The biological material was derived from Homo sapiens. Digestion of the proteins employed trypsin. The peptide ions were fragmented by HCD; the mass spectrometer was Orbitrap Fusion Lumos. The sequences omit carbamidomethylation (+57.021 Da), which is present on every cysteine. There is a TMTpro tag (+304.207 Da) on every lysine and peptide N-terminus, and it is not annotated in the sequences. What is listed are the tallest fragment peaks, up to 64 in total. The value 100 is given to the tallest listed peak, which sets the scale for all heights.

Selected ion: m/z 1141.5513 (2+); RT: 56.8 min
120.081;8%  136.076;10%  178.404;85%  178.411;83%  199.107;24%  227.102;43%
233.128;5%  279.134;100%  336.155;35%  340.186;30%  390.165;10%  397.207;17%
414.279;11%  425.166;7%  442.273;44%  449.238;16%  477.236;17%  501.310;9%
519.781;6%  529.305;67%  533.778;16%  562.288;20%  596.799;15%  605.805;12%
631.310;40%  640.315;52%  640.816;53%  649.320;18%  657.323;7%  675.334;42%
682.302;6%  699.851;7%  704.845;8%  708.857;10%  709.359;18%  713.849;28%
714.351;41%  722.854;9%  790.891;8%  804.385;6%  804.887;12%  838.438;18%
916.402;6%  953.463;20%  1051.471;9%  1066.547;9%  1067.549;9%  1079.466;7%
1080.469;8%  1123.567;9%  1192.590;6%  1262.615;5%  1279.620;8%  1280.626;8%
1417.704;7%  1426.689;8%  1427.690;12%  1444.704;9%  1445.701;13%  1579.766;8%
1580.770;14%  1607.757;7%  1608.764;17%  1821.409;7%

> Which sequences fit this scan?
1. HSPPDDLGSSFYPELGPY, 99%

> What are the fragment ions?
- imm(F), 120.081
- imm(Y), 136.076
- int(PE-CO), 199.107
- int(PE), 227.102
- y2, 279.134
- y3, 336.155
- int(PEL), 340.186
- int(YPE), 390.165
- int(PELG), 397.207
- a1, 414.279
- int(PPDD), 425.166
- b1, 442.273
- y4, 449.238
- a2, 501.310
- b2, 529.305
- b9-H2O^2, 596.799
- b9^2, 605.805
- b10-H2O^2, 640.315
- b10-H2O^2 13C, 640.816
- b10^2, 649.320
- y6-H2O, 657.323
- y6, 675.334
- b11-H2O^2, 713.849
- b11-H2O^2 13C, 714.351
- b11^2, 722.854
- b12^2, 804.385
- b12^2 13C, 804.887
- b5, 838.438
- b6, 953.463
- b7, 1066.547
- b7 13C, 1067.549
- b8, 1123.567
- b9-H2O, 1192.590
- b10-H2O, 1279.620
- b10-H2O 13C, 1280.626
- b11-H2O, 1426.689
- b11-H2O 13C, 1427.690
- b11, 1444.704
- b11 13C, 1445.701
- a12, 1579.766
- a12 13C, 1580.770
- b12, 1607.757

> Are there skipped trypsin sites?
None present.

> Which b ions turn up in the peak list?
b1, b2, b5, b6, b7, b8, b9, b10, b11 and b12.